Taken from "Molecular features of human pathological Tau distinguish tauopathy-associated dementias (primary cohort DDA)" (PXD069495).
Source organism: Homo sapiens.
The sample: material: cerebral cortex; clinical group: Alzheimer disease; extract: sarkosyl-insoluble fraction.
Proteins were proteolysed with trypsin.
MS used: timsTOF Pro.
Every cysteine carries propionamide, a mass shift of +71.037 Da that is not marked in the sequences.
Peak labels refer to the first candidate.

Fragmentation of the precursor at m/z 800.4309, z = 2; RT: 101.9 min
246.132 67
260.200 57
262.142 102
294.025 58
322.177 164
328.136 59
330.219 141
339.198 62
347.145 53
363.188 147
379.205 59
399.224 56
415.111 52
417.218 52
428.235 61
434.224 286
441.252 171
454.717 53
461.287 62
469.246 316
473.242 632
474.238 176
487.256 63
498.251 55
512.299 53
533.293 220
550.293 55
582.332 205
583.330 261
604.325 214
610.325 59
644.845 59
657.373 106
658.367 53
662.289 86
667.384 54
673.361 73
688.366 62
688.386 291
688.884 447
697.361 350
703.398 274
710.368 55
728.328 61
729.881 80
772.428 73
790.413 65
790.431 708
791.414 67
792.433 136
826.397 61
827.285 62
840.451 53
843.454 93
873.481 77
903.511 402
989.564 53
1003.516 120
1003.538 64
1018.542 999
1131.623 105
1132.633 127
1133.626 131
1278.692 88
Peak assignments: 262.142: y2 | 322.177: b3 | 363.188: y3 | 434.224: y4 | 441.252: a4 | 469.246: b4 | 473.242: int(PFID) | 533.293: y5 | 582.332: b5 | 604.325: y6 | 688.386: y13^2+ | 688.884: y13^2+ M+1 | 697.361: b6 | 703.398: y7 | 772.428: y8-18 | 790.431: y8 | 792.433: b7-18 | 903.511: y9 | 1018.542: y10 | 1131.623: y11 | 1132.633: y11 M+1 | 1133.626: y11 M+2 | 1278.692: y12
Best candidate: [Gln->pyro-Glu]-QLPFIDISVAVATDK
Chance of being right: 99%
Modifications: cyclisation to pyroglutamate on the N-terminus
Monoisotopic mass: 1598.8556 Da
Precursor mass error: -5.2 ppm
Share of listed intensity explained: 69%
Cleavages seen: 12 of 14
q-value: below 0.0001
Protein: Pyruvate dehydrogenase protein X component, mitochondrial (PDHX, O00330)
Residues: 357-371
Neutral mass: 1598.847 Da